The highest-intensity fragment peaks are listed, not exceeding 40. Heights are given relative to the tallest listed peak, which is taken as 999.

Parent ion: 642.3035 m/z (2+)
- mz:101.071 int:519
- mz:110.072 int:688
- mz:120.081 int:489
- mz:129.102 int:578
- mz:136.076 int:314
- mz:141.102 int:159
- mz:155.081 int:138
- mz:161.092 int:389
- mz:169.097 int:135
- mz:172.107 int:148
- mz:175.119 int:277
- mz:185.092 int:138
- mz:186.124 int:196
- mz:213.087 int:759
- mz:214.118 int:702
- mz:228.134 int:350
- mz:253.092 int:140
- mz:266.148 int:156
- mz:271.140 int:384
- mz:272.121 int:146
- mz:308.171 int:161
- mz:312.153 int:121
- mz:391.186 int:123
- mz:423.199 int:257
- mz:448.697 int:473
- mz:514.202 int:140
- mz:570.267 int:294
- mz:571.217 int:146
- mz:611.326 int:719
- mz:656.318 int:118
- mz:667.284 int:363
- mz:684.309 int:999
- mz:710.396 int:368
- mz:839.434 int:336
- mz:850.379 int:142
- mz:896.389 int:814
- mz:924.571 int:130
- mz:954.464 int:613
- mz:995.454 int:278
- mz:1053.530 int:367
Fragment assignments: y2 161.09, b3 308.17, b4 423.20, b5 570.27, b6 684.31, b7²⁺ 391.19, b8 896.39, b8²⁺ 448.70, b9 995.45, y3-H2O 271.14, y3-NH3 272.12, b6-NH3 667.28, a6 656.32, PDV internal 312.15, HDFN internal 514.20, imm. Q 101.07, imm. H 110.07, imm. F 120.08
Call: LGHDFNPDVQAA [99%]
Formula: C56H82N16O19
Neutral mass: 1282.592 Da
Peptide ends: one end was not made by the enzyme
Residues the ladder does not order: L1-H3

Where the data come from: The sample was taken from Sus scrofa domesticus. The digestion used trypsin. Instrument | Q Exactive.